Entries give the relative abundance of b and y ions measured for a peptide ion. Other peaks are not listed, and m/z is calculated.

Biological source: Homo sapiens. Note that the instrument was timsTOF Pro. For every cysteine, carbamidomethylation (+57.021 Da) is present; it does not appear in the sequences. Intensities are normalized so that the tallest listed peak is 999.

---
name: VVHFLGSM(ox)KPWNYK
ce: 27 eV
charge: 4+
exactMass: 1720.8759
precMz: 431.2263
peak_list:
  310.176: 483  # y2
  336.203: 812  # b3
  354.179: 911  # y5^2+
  418.227: 999  # y6^2+
  424.219: 439  # y3
  483.271: 834  # b4
  491.744: 670  # y7^2+
  610.298: 571  # y4
  707.351: 724  # y5

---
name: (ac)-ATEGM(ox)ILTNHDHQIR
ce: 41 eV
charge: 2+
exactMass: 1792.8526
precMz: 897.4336
peak_list:
  401.167: 999  # b4
  416.262: 704  # y3
  548.202: 491  # b5
  553.320: 770  # y4
  668.347: 917  # y5
  805.406: 180  # y6
  919.449: 180  # y7
  1020.497: 377  # y8

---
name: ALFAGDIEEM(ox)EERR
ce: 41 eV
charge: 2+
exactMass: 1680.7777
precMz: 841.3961
peak_list:
  331.220: 349  # y2
  332.197: 927  # b3
  460.255: 795  # b5
  460.263: 698  # y3
  575.282: 313  # b6
  736.341: 674  # y5
  817.409: 999  # b8
  865.383: 541  # y6
  946.452: 120  # b9
  1107.510: 253  # y8
  1222.537: 156  # y9
  1351.572: 265  # b12